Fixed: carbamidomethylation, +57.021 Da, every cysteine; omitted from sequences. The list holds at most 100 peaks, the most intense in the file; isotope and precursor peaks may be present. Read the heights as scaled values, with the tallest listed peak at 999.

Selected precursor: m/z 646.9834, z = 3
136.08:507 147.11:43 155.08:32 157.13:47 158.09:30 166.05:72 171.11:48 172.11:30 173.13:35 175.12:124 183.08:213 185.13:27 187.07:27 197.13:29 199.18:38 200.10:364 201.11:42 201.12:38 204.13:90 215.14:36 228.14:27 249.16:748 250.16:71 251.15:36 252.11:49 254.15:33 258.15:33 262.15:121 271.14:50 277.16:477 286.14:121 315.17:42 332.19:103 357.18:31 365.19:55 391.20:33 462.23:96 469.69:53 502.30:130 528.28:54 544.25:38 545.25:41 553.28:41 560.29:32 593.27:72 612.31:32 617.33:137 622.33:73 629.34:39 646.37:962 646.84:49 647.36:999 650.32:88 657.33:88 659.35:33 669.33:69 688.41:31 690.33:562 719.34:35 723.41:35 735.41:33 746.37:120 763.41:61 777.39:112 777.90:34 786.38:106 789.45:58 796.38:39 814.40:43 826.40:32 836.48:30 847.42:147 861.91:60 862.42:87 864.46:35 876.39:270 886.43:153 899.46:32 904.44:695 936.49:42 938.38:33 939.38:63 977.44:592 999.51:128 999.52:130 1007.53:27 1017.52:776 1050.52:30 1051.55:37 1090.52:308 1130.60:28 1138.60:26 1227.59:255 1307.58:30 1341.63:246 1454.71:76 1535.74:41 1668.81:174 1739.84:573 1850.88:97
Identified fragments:
175.12,y(1) +R
262.15,y(2) +S
391.20,y(3) +E
462.23,y(4) +A
593.27,y(5) +M
690.33,y(6) +P
876.39,y(8) +GE
977.44,y(9) +T
1090.52,y(10) +L
1227.59,y(11) +H
1341.63,y(12) +N
1454.71,y(13) +I
777.39,y(14)²⁺ +V
1668.81,y(15) +D
1739.84,y(16) +A
200.10,b(2) +AQ
271.14,b(3) +A
158.09,y(1)-NH3
719.34,y(13)-NH3²⁺
826.40,y(15)-NH3²⁺
861.91,y(16)-NH3²⁺
1850.88,y(17)-NH3
183.08,b(2)-NH3
172.11,a(2)
286.14,internal ADV
365.19,internal INH
201.11,b(2) M+1
Plausible peptides:
#1 AQADVINHLTGEPMAESR, probability 99%
Elemental formula: C80H131N25O29S
Precursor mass error: +1.0 ppm
Matched intensity: 35%
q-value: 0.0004
Species: Enterobacter cloacae
Order taken from the database: A1-Q2, G11-E12

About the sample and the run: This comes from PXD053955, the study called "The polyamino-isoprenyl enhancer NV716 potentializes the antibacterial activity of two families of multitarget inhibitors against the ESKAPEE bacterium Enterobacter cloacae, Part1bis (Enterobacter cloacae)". This one is from Enterobacter cloacae. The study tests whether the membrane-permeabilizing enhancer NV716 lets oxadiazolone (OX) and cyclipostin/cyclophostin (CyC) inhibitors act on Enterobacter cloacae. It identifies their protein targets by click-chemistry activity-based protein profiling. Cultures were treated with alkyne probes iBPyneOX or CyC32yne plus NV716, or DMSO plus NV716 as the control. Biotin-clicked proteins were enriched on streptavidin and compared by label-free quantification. Sample details: strain: ATCC 23355; material: cell lysate; extract: streptavidin enrichment of click-labelled proteins. The proteins were cleaved with trypsin. Measurements were performed with Q Exactive Plus as the instrument. Multiply charged fragments may be listed at their singly charged m/z, since the data were charge-deconvoluted.